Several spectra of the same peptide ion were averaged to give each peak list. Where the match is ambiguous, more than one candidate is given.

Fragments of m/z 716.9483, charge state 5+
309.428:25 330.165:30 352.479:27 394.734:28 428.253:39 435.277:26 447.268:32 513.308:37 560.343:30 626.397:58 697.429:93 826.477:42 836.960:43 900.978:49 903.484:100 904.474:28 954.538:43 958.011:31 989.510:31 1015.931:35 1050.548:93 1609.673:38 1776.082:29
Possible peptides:
- SLEANN[Deamidated]GHDGTWIAHPGLADTAMAVFN[Deamidated]DILGSRK (uncertain, 50%)
- SLEAN[Deamidated]NGHDGTWIAHPGLADTAMAVFN[Deamidated]DILGSRK (outside chance, 10%)
Peak annotations (best match): 330.165 -> b3 | 394.734 -> y7++ | 447.268 -> y4 | 560.343 -> y5 | 903.484 -> y8 | 904.474 -> y8 isotope | 1050.548 -> y9

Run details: The biological source of the sample is Escherichia coli. Peptide fragmentation: HCD.